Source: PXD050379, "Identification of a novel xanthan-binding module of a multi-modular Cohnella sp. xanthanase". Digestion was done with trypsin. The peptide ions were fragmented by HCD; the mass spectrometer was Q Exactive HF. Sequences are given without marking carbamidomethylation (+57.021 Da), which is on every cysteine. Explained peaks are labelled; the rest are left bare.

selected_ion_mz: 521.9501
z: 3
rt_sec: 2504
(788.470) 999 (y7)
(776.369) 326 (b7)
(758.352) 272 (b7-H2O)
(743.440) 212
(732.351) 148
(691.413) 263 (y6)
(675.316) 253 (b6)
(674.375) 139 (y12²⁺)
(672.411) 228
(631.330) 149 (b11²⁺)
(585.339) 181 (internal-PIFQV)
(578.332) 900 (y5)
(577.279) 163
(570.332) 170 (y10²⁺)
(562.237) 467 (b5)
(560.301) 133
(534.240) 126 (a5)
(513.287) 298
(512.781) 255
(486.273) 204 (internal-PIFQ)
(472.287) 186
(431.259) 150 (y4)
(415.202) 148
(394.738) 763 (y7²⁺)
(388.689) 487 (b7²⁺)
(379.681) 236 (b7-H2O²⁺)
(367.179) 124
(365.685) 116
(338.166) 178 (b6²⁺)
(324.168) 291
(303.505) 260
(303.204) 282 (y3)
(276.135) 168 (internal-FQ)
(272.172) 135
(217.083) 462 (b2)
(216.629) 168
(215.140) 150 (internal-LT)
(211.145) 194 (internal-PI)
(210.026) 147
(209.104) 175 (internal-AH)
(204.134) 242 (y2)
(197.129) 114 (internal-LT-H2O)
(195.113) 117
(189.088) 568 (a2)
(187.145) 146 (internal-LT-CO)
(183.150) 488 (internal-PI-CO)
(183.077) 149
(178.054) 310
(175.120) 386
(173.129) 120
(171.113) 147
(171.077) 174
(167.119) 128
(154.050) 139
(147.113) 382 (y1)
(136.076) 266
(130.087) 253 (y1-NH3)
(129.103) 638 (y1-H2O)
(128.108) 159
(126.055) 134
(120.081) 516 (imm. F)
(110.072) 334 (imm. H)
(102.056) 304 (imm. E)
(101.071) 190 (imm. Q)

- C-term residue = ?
  It is lysine (K).

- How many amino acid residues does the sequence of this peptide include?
  The peptide has 14 residues.

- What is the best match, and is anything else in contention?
  SEAHHLTPIFQVGK, probability 0.99

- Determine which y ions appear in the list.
  y1, y2, y3, y4, y5, y6, y7, y10 and y12.

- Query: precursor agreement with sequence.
  The m/z calculates to 521.9475, so the error is +5.1 ppm.

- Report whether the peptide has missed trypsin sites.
  Missed cleavages: none.